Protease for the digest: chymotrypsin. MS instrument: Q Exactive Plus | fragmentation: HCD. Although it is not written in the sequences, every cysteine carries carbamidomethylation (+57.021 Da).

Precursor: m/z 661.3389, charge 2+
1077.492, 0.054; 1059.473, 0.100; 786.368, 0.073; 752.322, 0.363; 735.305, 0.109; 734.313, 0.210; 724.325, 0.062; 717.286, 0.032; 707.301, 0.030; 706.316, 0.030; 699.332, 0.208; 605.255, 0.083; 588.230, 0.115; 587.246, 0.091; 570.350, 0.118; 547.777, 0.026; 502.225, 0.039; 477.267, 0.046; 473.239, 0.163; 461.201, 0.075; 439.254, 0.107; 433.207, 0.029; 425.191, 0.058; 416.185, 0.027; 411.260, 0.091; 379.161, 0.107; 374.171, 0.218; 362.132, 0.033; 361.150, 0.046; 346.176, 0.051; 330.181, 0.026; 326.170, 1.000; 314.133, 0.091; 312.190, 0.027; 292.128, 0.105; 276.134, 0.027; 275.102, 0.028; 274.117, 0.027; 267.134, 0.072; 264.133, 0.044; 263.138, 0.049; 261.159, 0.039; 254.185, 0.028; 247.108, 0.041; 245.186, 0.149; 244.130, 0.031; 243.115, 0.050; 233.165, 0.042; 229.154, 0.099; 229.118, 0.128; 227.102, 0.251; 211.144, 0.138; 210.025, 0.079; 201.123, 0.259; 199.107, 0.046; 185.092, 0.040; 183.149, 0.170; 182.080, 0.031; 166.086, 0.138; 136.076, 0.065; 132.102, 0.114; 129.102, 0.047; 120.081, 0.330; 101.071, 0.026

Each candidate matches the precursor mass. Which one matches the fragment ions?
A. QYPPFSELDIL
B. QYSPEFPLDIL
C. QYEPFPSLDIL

Answer: B
b and y ions that find a matching peak: 4 for A, 8 for B and 4 for C.

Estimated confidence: 0.99
Labelled peaks: 101.07 a1; 120.08 imm. F; 132.10 y1; 136.08 imm. Y; 245.19 y2; 264.13 a2; 274.12 b2-H2O; 275.10 b2-NH3; 292.13 b2; 314.13 internal SPE; 326.17 internal PLD; 361.15 b3-H2O; 362.13 b3-NH3; 374.17 internal PEF; 379.16 b3; 439.25 internal PLDI; 461.20 internal SPEF; 473.24 internal FPLD; 570.35 y5; 587.25 b5-H2O; 588.23 b5-NH3; 605.26 b5; 699.33 internal PEFPLD; 724.33 a6; 734.31 b6-H2O; 752.32 b6; 1059.47 b9-H2O; 1077.49 b9